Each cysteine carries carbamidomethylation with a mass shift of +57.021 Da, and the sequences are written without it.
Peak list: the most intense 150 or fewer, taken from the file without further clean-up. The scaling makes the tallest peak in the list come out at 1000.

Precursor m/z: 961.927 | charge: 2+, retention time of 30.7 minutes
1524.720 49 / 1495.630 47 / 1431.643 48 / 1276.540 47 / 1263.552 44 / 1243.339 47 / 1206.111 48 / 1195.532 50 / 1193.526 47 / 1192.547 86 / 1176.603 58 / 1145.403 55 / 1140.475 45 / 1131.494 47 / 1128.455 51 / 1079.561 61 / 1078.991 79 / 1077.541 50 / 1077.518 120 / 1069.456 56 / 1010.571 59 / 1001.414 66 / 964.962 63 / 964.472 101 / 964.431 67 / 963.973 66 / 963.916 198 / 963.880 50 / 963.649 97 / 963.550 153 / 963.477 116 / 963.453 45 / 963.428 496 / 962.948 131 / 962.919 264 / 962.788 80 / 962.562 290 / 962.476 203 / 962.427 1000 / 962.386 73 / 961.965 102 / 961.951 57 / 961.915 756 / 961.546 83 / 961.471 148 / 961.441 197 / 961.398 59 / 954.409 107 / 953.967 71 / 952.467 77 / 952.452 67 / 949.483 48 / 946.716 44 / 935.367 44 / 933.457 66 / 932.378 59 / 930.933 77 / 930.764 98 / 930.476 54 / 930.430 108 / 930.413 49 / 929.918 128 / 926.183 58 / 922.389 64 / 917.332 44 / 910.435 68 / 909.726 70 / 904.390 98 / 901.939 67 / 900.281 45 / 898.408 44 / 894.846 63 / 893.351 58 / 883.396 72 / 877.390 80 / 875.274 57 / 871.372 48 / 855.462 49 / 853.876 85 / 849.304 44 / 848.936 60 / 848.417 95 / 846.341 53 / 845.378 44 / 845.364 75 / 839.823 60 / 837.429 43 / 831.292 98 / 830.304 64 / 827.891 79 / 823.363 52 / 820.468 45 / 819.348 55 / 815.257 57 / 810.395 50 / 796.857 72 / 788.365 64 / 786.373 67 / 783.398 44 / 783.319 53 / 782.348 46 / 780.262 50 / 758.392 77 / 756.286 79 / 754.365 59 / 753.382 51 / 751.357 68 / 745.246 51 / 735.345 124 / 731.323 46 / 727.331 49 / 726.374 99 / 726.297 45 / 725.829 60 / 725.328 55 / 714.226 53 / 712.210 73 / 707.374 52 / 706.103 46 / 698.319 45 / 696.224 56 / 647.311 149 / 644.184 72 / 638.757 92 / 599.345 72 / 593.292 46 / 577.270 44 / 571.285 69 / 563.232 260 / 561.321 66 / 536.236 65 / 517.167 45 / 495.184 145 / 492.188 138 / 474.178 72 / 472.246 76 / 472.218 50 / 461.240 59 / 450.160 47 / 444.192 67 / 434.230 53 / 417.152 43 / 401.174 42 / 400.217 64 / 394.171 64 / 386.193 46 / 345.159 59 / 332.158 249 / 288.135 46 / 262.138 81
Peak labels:
y2 +DK: 262.138
y4 +AQ: 461.240
y5 +W: 647.311
y11: 1263.552
y13 +AP: 1431.643
b3 +M(ox)AL: 332.158
b4 +C: 492.188
b5 +A: 563.232
b7 +PA: 731.323
b8 +D: 846.341
b12: 1276.540
y7-NH3: 845.364
b4-H2O: 474.178
b8-CH4SO: 782.348
p-CH4SO²⁺: 929.918
p²⁺: 961.915
p-CH4SO²⁺ iso1: 930.413
Call: M(ox)ALCAPADQSQSWAQDK 0.90
Mods: oxidation on M1 | Formula: C79H123N23O29S2 | Explained intensity: 17% | Cleavages seen: 9 of 16 | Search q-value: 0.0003 | From protein: Integrator complex subunit 2 (INTS2, Q9H0H0) | Location: 52-68

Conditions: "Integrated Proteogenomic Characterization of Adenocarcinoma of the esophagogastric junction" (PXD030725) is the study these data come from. Species: Homo sapiens. Conditions of this sample: material: esophagogastric junction tissue. Proteins were cut into peptides with trypsin. Instrument: autoflex.